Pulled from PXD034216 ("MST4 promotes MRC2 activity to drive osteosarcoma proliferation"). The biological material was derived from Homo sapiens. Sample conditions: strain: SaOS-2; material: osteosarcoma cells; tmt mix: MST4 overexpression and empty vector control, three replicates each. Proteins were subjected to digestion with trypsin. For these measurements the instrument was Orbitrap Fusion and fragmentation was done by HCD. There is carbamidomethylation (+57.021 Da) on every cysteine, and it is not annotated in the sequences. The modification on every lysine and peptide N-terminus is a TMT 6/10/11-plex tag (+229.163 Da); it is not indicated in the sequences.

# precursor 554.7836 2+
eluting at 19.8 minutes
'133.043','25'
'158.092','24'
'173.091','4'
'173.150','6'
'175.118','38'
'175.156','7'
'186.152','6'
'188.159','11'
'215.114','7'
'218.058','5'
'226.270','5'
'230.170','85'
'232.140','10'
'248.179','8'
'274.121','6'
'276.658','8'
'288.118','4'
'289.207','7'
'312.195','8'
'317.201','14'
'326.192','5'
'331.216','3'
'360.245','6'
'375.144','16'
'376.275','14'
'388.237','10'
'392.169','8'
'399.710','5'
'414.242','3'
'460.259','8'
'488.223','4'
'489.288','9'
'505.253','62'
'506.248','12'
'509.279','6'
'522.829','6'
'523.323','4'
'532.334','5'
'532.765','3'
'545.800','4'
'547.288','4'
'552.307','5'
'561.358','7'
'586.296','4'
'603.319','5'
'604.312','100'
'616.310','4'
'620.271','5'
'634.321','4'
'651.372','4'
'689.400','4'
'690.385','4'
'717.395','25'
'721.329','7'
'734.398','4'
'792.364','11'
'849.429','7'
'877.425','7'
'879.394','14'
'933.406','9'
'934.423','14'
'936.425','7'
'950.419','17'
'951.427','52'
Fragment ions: y1 +R 175.118; y2 +G 232.140; y3 +C 392.169; y4 +L 505.253; y6 +TD 721.329; y7 +A 792.364; b1 +S 317.201; b2 +A 388.237; b3 +T 489.288; b4 +D 604.312; b5 +L 717.395; b6 +C 877.425; y1-NH3 158.092; y2-NH3 215.114; y3-NH3 375.144; y4-NH3 488.223; b4-H2O 586.296; a1 289.207; a2 360.245; a5 689.400; a6 849.429; internal AT 173.091; internal CG 218.058; internal LC 274.121; internal ATD 288.118; imm. C(cam) 133.043; intact tag 230.170
Call: SATDLCGR (almost certain, 99%)
PTMs: only the fixed ones | Elemental formula: C41[13C]4H78N13[15N]O16S | Calculated monoisotopic mass: 1107.5545 Da | Precursor error: -1.7 ppm | Bond coverage: 7 of 7 | From protein: Mitochondrial tRNA methylthiotransferase CDK5RAP1 (CDK5RAP1, Q96SZ6) | Protein positions: 533-540 | Species: Homo sapiens | Precursor neutral mass: 1107.553 Da | Stretches of unproven order: none